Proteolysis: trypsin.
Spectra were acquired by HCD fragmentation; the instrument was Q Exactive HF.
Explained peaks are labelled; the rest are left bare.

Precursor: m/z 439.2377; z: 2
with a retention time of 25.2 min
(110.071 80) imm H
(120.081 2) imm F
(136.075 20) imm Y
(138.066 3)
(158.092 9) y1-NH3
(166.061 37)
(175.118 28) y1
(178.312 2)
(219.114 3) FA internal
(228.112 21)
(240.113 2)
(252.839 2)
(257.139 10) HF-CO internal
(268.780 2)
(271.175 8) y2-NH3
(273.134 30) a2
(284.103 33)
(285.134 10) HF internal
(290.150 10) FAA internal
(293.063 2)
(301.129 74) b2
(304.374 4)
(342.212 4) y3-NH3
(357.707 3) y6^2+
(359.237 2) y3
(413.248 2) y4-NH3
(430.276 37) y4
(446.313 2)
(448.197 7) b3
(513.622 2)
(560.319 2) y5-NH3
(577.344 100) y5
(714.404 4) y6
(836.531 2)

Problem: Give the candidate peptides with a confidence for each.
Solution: YHFAALR, probability 99%

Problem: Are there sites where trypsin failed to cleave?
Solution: Missed sites: 0.

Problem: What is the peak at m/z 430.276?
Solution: The peak at m/z 430.276 is y4: the last 4 residues (AALR), charge 1+.

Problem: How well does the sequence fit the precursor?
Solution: By calculation the m/z is 439.2376, which means an error of +0.3 ppm.